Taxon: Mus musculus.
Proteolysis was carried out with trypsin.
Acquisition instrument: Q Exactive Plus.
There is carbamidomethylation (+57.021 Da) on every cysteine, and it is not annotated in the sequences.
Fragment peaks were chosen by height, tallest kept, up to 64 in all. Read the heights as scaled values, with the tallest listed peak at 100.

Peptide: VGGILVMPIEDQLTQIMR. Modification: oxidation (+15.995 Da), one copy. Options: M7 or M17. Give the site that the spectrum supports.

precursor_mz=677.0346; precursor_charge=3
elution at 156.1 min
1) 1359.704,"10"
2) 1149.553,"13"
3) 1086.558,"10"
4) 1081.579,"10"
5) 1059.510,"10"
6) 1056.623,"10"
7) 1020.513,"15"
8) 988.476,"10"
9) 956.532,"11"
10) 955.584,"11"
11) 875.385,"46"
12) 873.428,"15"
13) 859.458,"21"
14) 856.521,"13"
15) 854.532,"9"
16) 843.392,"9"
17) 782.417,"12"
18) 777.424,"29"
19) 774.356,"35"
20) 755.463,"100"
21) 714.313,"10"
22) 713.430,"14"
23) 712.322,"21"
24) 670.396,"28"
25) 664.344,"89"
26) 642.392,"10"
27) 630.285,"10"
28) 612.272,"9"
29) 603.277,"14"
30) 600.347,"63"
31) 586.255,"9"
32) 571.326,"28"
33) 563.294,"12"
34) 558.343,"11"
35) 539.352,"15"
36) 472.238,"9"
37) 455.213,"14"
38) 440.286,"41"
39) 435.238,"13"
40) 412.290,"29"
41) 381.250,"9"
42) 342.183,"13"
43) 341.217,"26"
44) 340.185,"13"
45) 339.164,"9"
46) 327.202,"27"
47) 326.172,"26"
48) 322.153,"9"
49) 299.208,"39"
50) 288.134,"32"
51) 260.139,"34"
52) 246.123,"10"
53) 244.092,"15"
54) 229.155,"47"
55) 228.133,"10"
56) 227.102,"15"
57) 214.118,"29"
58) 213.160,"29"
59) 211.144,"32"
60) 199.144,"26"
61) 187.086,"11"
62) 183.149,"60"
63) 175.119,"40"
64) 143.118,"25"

M17 bears the modification, and the peptide is VGGILVMPIEDQLTQIM(+15.99)R. Checked against y5 at 664.344, b7 at 670.396 and y6 at 777.424: M17 fits, no fit for M7.

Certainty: firm, 99%
Fragment ions:
- 175.119: y1
- 322.153: y2
- 435.238: y3
- 563.294: y4
- 664.344: y5
- 777.424: y6
- 1020.513: y8
- 1149.553: y9
- 1359.704: y11
- 214.118: b3
- 327.202: b4
- 440.286: b5
- 539.352: b6
- 670.396: b7
- 600.347: y5-CH4SO
- 713.430: y6-CH4SO
- 299.208: a4
- 412.290: a5
- 228.133: internal GGI
- 340.185: internal PIE
- 341.217: internal GGIL
- 342.183: internal MPI
- 455.213: internal PIED